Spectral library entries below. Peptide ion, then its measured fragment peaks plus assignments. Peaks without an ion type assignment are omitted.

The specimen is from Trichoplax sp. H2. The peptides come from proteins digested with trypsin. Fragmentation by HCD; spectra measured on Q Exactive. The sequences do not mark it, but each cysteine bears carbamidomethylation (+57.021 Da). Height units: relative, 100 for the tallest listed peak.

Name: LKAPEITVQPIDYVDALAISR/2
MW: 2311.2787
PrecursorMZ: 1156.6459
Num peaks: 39
175.1178 14 y1
199.1067 3 int. PE-CO
200.1379 17 int. KA
201.1221 4 int. TV
227.1014 20 int. PE
228.1330 28 int. VQ
242.1847 11 b2
262.1500 10 y2
298.1392 11 int. APE
313.2213 20 b3
340.1855 23 int. PEI
411.2231 7 int. APEI
441.2328 7 int. PEIT
446.2700 15 y4
522.2927 9 b5-NH3
539.3188 10 b5
540.3030 11 int. PEITV
630.3900 25 y6
652.4000 11 b6
668.3589 15 int. PEITVQ
745.4186 6 y7
753.4498 6 b7
834.5002 6 b8-H2O
852.5127 17 b8
980.5677 23 b9
1007.5548 17 y9
1036.0492 8 y19²⁺
1122.5684 7 y10
1148.1312 11 precursor-NH3²⁺
1235.6685 4 y11
1332.7090 100 y12
1442.7583 10 y13-H2O
1443.7407 38 y13-NH3
1460.7622 35 y13
1559.8365 20 y14
1660.8865 34 y15
1773.9548 7 y16
2000.0668 7 y18
2001.0553 10 y18 M+1
Conf.: 99%

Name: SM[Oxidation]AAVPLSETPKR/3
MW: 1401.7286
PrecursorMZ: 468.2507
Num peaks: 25
102.0552 8 imm(E)
171.0762 37 b2-CH4SO
175.1187 29 y1
235.0741 42 b2
242.1124 7 b3-CH4SO
242.1504 8 int. AAV
288.1015 3 b3-H2O
298.1740 4 int. PLS
306.1105 13 b3
377.1492 10 b4
383.2376 3 y3-NH3
400.2648 22 y3
412.2199 9 b5-CH4SO
446.9178 16 precursor-CH4SO³⁺
448.2221 4 a5
455.2619 16 y8-H2O²⁺
464.2663 100 y8²⁺
476.2144 11 b5
501.3149 18 y4
513.7986 10 y9²⁺
528.2626 3 int. PLSET
630.3521 12 y5
717.3870 44 y6
830.4654 11 y7
927.5240 45 y8
Conf.: 99%

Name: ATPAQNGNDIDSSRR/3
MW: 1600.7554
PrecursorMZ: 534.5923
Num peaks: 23
112.0863 3 imm(R-NH3)
141.1019 38 int. PA-CO
145.0971 35 a2
169.0971 26 int. PA
173.0922 26 b2
175.1189 35 y1
253.1452 19 y4²⁺
297.1558 5 int. PAQ
367.2006 30 y6²⁺
477.2297 83 y13³⁺
505.2839 13 y4
510.2456 15 y9²⁺
567.2671 39 y10²⁺
603.2817 4 y5-NH3
620.3115 4 y5
622.2890 16 b7-H2O
622.7836 30 y11-NH3²⁺
631.2973 51 y11²⁺
658.3058 6 y12-NH3²⁺
666.8146 88 y12²⁺
706.8321 12 y13-NH3²⁺
715.3408 100 y13²⁺
831.3989 11 y7-NH3
Conf.: 99%

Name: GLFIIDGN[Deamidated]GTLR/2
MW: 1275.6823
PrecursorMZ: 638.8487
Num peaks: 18
120.0809 100 imm(F)
143.1180 17 a2
171.1123 17 b2
175.1189 16 y1
187.1438 26 int. TL-CO
197.1284 5 int. TL-H2O
201.1230 13 int. ID-CO
215.1389 18 int. TL
229.1188 4 int. ID
233.1651 28 int. LF-CO
261.1595 13 int. LF
318.1806 47 b3
431.2631 12 b4
446.2696 17 y4
618.3174 24 y6
733.3438 23 y7
846.4322 48 y8
959.5089 16 y9
Conf.: 98%